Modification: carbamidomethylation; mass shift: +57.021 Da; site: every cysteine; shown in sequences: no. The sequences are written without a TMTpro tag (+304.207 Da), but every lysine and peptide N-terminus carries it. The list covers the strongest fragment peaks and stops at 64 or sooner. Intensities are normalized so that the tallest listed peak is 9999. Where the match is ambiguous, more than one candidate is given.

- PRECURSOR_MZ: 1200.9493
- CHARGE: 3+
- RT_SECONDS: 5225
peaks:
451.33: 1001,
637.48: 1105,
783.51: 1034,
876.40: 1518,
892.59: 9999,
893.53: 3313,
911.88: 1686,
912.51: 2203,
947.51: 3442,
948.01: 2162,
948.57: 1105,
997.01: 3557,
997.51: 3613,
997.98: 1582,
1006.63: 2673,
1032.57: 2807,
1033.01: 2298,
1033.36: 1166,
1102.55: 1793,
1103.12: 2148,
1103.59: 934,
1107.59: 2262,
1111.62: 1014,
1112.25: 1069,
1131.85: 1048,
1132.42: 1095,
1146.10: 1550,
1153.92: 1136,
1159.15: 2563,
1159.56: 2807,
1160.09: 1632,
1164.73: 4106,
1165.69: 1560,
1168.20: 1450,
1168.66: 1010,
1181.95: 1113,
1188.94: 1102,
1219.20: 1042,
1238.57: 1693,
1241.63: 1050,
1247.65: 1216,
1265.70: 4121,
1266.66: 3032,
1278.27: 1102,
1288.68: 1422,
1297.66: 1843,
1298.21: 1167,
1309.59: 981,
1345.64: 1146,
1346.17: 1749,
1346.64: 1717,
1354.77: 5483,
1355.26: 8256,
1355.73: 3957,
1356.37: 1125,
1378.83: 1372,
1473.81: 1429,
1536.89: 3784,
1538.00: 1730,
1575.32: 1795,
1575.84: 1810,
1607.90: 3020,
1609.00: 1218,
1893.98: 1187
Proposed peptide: VQNHCQEPYYQAAVAGTLTGTNPGTWK picked at isotope +1
Match confidence: moderate
Neutral mass: 3599.826 Da (M+1 peak)
Peaks accounted for: {"451.33": "y1", "637.48": "y2", "783.51": "b4", "876.40": "b11^2", "892.59": "y5", "893.53": "y5+i", "911.88": "b12^2", "947.51": "b13^2", "997.01": "b14^2", "1006.63": "y6", "1032.57": "b15^2", "1102.55": "b17-H2O^2", "1107.59": "y7", "1111.62": "b17^2", "1159.15": "b18-H2O^2", "1164.73": "y8", "1165.69": "y8+i", "1168.20": "b18^2", "1265.70": "y9", "1266.66": "y9+i", "1288.68": "b21-H2O^2", "1297.66": "b8 or b21^2", "1354.77": "b22^2", "1378.83": "y10", "1536.89": "y12", "1538.00": "y12+i", "1575.32": "b26^2", "1607.90": "y13", "1609.00": "y13+i", "1893.98": "b13"}

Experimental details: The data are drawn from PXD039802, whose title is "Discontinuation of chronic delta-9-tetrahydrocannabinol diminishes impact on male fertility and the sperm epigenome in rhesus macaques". In terms of species, the sample is from Macaca mulatta. Sample details: run type: fraction series; material: seminal fluid; mixed conditions: pre-THC, moderate THC, heavy THC and post-discontinuation samples plus pooled reference. The proteins were cleaved with trypsin. Run on Orbitrap Fusion. Fragments were measured at unit resolution, so match them within 0.5 m/z.